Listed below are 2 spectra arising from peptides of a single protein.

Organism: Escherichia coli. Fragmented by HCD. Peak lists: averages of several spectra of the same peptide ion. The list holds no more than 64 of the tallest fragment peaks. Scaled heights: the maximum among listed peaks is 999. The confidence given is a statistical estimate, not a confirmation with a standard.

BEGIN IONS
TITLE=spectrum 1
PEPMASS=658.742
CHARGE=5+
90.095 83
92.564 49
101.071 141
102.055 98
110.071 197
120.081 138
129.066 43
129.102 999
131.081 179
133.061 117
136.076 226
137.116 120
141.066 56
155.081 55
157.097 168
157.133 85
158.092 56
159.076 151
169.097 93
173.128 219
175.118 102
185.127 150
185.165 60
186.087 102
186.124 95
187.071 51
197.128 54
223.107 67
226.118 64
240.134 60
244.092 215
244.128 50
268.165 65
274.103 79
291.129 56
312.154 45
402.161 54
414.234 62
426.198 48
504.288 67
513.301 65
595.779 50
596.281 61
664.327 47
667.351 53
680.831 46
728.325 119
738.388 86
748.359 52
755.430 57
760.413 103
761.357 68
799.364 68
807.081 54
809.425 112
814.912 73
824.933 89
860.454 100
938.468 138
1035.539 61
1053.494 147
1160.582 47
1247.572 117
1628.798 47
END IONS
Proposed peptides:
1. GVSADQISIVSYGKEKPAVLGHDEAAYSKNR [0.99]
Peak labels: imm(Q) 101.07; imm(E) 102.06; imm(H) 110.07; a2 129.10; int. SA-CO 131.08; imm(Y) 136.08; int. SA-H2O 141.07; b2 157.10; y1-NH3 158.09; int. SA 159.08; int. PA 169.10; y1 175.12; int. GK 186.12; int. AD 187.07; b3-H2O 226.12; int. DQ 244.09; b3 244.13; int. PAV 268.17; int. SAD 274.10; int. SADQ 402.16; y4 504.29; y10²⁺ 595.78; y10²⁺ iso1 596.28; y5 667.35; y12²⁺ 680.83; y6 738.39; y22³⁺ 807.08; y7 809.43; y8 938.47; y19²⁺ 1035.54; y9 1053.49; y21²⁺ 1160.58; y11 1247.57

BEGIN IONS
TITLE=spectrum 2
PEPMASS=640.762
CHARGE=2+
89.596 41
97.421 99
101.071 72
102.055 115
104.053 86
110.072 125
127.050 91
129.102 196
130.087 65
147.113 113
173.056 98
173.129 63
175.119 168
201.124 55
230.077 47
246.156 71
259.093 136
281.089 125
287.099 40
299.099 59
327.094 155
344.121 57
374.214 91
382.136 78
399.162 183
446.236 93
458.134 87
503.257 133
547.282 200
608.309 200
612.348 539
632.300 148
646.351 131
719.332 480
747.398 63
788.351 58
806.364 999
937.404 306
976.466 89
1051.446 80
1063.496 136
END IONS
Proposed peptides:
1. GN[+0.9840]GNMSSEEQAR [0.99]
Peak labels: imm(Q) 101.07; imm(E) 102.06; imm(M) 104.05; b2 173.06; y1 175.12; b3 230.08; y2 246.16; int. EE 259.09; int. N[+0.9840]GN 287.10; b4-NH3 327.09; b4 344.12; y3 374.21; b5-NH3 458.13; y4 503.26; y5 632.30; y6 719.33; y7-H2O 788.35; y7 806.36; y8 937.40; y9 1051.45

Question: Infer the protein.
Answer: Peptidoglycan-associated lipoprotein (pal, P0A912).

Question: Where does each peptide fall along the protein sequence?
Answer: GNGNMSSEEQAR (48-59), GVSADQISIVSYGKEKPAVLGHDEAAYSKNR (137-167).

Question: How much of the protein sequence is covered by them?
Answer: Residue count: 43 covered of 173 total (25%).